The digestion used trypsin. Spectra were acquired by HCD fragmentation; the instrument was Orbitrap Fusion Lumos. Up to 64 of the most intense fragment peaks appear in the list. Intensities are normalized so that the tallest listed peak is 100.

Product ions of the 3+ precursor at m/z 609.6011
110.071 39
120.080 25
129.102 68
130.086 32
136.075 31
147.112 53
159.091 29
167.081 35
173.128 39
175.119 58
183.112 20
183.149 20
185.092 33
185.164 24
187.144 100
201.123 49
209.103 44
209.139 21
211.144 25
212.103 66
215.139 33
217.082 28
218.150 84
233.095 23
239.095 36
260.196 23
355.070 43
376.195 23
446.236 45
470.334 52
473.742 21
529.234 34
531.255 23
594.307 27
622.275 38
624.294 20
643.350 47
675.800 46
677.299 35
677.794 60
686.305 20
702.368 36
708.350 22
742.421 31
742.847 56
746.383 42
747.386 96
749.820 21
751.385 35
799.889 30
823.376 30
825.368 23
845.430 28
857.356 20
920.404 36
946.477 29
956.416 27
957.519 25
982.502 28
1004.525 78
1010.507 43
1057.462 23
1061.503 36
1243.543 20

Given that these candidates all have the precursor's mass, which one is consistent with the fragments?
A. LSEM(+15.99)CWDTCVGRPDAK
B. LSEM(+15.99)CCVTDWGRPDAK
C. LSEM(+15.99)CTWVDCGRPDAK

Candidate A. Matched b and y fragment ions: 13 for A, 7 for B and 7 for C.

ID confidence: 99%
Peak labels: 218.150: y2 | 129.102: y1-H2O | 147.112: y1 | 201.123: b2 | 643.350: y6 | 675.800: y12++ | 173.128: a2 | 1061.503: y10 | 130.086: y1-NH3 | 742.421: y7 | 159.091: imm W | 946.477: y9 | 845.430: y8 | 531.255: y10++ | 473.742: y9++ | 857.356: y15++ | 183.112: b2-H2O | 624.294: y11++